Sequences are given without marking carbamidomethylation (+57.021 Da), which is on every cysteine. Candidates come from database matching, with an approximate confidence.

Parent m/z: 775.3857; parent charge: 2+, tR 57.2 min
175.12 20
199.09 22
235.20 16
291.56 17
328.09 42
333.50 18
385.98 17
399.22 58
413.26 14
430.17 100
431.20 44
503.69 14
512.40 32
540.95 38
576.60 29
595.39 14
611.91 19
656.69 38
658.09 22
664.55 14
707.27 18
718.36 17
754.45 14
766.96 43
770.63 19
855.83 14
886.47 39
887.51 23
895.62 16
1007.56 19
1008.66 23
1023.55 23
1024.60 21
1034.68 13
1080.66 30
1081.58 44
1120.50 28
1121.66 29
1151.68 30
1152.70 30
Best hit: [Formyl]-AVEAAGHDDLLPGTR [strong, 85%]
Elemental formula: C65H104N20O24
Calculated mass: 1548.7532 Da
Mass error: +2.3 ppm
Share of listed intensity explained: 54%
Bonds covered: 9 of 14
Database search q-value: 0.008
Observed mass: 1548.757 Da
Annotation: y1 (175.12), y4 (430.17), y8 (886.47), y9 (1023.55), y9++ (512.40), y10 (1080.66), y10++ (540.95), y11 (1151.68), y11++ (576.60), y12++ (611.91), b2 (199.09), b3 (328.09), b4 (399.22), b10 (1007.56), b11 (1120.50), y4-NH3 (413.26), y7-NH3 (754.45), y8 M+1 (887.51)

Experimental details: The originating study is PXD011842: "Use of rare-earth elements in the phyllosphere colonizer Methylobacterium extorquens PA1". Sample source (organism): Methylorubrum extorquens PA1. Conditions of this sample: strain: PA1; material: bacterial cells. Enzyme: trypsin. MS instrument: Orbitrap Fusion | fragmentation: HCD. Expect fragment mass errors of up to 0.5 m/z.